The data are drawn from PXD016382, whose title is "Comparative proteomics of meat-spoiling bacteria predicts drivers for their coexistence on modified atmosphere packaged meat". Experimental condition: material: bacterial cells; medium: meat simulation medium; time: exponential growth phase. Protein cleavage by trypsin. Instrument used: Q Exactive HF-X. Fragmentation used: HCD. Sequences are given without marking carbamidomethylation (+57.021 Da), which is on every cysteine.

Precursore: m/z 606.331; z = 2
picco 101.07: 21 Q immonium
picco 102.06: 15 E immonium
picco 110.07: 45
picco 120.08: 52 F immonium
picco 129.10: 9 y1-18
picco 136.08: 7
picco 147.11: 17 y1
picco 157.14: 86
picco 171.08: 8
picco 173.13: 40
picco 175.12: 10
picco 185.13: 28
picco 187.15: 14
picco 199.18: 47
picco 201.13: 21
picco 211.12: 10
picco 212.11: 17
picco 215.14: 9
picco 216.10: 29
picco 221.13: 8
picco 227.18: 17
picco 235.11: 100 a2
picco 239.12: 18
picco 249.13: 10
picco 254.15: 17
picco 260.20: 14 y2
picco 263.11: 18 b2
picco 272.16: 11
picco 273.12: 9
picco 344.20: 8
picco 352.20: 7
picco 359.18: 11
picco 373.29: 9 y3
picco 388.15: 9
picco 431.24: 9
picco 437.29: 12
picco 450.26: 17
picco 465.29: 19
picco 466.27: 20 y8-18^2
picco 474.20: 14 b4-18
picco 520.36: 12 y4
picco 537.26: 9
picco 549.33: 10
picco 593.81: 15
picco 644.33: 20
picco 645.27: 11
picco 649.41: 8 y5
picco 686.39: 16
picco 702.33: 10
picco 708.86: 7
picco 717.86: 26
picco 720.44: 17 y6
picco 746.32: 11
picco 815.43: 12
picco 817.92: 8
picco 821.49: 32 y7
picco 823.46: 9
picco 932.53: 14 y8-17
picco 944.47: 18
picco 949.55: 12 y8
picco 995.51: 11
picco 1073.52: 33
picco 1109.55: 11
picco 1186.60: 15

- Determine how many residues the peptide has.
  The peptide has 10 residues.

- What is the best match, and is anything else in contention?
  DFQTAEFLLK
Confidence: 99%
Apparently also in the isolation window: AISIFTIEEEHVFQR, charge 3, m/z 606.99; its peaks: y1 175.12, b2 185.13, b3 272.16, y6 815.43, y7 944.47, y8 1073.52, y9 1186.60